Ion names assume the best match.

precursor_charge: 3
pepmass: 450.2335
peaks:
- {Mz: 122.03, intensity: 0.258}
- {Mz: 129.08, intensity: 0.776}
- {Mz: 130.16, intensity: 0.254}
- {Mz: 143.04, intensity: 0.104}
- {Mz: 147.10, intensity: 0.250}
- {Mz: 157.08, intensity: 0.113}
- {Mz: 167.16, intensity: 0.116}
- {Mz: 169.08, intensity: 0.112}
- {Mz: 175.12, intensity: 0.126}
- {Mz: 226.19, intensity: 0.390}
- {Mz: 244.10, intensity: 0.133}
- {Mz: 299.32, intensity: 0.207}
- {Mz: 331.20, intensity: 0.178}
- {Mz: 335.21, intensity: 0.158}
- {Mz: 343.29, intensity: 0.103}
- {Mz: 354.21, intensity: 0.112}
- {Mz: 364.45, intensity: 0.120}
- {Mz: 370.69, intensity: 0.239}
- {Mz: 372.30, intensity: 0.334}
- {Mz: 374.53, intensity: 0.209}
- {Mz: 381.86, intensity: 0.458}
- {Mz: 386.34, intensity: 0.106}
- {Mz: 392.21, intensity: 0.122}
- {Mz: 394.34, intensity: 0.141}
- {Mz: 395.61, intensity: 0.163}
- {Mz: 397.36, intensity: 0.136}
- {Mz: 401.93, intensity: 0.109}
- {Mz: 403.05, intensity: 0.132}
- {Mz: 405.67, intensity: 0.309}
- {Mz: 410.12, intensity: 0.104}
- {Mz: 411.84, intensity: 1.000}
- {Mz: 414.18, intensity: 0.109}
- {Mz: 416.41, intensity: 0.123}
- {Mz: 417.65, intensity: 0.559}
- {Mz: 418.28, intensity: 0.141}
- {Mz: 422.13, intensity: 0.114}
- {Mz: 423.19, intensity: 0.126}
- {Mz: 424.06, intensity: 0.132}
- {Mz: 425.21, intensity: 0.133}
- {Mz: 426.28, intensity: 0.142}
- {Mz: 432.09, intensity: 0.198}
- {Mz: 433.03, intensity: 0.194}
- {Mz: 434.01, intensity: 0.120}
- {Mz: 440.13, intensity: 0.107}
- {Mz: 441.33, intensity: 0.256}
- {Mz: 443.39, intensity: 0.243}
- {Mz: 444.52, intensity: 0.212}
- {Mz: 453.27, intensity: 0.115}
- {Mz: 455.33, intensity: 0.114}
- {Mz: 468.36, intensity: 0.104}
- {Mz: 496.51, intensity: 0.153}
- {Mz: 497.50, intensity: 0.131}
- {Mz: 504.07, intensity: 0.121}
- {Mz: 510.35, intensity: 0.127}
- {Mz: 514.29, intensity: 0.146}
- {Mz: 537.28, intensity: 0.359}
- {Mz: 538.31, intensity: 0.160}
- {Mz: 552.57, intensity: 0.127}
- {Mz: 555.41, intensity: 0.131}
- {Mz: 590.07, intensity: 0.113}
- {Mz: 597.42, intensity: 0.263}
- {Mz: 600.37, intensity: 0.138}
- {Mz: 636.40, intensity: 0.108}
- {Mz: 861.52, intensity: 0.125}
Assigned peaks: 147.10 y1 +K, 372.30 y3 +PK, 443.39 y4 +A, 514.29 y5 +A, 555.41 b5, 418.28 b7++ +VT(ph), 129.08 y1-H2O, 597.42 y6-H3PO4, 417.65 prec-H3PO4+++
Possible identities:
  EEKPAVT(ph)AAPKK - confident, 99%
PTMs: phosphorylation on T7
Formula: C56H98N15O21P
Calculated monoisotopic mass: 1347.6799 Da
Precursor error: -0.9 ppm
Intensity explained: 23%
Backbone bonds with an ion: 5 of 11
Protein's organism: Homo sapiens
Precursor neutral mass: 1347.679 Da
Residues whose order the peaks leave open: E1-A5, V6-T7, P10-K11

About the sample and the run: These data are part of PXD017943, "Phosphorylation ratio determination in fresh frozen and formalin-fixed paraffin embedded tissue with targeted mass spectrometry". Source species: Homo sapiens. Sample details: material: formalin-fixed paraffin-embedded brain tissue; clinical group: normal brain. Data were collected on Orbitrap Fusion Lumos. Fragment m/z values are accurate only to about 0.5.